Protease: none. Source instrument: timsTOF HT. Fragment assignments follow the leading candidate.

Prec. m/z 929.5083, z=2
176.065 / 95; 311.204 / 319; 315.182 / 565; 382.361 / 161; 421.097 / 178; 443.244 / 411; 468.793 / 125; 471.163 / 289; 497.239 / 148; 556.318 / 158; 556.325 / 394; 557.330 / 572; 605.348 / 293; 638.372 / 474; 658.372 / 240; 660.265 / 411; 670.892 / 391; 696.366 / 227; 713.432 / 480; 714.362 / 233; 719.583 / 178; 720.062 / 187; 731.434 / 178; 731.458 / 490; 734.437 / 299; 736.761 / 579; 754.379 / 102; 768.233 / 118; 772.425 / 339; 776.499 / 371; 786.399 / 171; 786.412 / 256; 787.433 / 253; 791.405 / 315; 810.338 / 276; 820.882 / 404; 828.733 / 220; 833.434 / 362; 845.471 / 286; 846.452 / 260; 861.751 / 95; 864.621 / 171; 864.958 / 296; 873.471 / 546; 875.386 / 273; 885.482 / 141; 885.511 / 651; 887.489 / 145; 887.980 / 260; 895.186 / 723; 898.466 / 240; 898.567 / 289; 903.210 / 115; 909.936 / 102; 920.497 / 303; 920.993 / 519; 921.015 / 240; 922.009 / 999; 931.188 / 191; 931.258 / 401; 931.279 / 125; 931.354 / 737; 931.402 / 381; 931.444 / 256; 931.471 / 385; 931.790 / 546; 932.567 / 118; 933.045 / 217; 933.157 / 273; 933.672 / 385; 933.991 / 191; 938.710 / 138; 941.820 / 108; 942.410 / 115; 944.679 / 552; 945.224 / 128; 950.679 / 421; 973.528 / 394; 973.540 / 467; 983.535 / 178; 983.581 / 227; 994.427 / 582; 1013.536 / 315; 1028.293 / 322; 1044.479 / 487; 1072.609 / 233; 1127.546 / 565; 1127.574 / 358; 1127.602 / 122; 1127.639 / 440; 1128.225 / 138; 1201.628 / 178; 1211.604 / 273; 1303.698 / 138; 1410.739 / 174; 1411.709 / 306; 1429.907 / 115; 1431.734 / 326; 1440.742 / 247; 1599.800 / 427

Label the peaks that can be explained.
315.18 (b2), 556.33 (b4), 713.43 (y7-H2O), 731.43 (y7), 772.43 (y14^2+), 786.41 (b6), 791.41 (b14-NH3^2+), 845.47 (y8), 885.48 (b7), 920.50 (parent-H2O^2+), 920.99 (parent-NH3^2+), 973.53 (y9), 1013.54 (b8), 1072.61 (y10), 1127.57 (b9), 1201.63 (y11), 1410.74 (b12)

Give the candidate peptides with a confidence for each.
- KWLQTEVQNPSVTSKI (high, 98%)

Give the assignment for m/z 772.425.
The signal at m/z 772.425 is annotated y14^2+: the last 14 residues (LQTEVQNPSVTSKI), charge 2+.